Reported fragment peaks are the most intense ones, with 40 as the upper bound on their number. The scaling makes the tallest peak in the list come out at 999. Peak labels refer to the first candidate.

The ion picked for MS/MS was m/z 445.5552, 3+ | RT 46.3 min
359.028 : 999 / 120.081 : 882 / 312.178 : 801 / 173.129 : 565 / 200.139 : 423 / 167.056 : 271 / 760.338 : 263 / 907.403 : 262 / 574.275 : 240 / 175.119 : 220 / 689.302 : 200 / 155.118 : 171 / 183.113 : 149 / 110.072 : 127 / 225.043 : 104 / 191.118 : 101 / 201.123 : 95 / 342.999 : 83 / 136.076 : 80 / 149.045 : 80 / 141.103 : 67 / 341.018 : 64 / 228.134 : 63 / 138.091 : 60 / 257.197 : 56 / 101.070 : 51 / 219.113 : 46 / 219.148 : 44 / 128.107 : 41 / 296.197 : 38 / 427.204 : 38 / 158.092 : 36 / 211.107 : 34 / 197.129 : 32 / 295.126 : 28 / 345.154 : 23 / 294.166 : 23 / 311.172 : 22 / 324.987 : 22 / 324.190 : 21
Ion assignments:
y1 +R: 175.12
y2 +H: 312.18
y3 +D: 427.20
y4 +F: 574.28
y5 +D: 689.30
y5²⁺: 345.15
y6 +A: 760.34
y7 +F: 907.40
b2 +NL: 228.13
y1-NH3: 158.09
y2-H2O: 294.17
b2-NH3: 211.11
b3-H2O: 311.17
a2: 200.14
int TV-CO: 173.13
int TV-H2O: 183.11
int FA-CO: 191.12
int TV: 201.12
int FA: 219.11
immonium H: 110.07
immonium F: 120.08
Match: NLTVFADFDHR
Assignment confidence: 99%
Modifications: none
Theoretical neutral mass: 1333.6415 Da
Precursor mass error: +1.7 ppm
Bond coverage: 8 of 10
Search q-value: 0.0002
Observed mass: 1333.644 Da
Order taken from the database: N1-L2, T3-V4

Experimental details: Sample conditions: organism: Treponema pedis; material: cell pellet. Proteins were cut into peptides with trypsin. Instrument for these spectra: Q Exactive.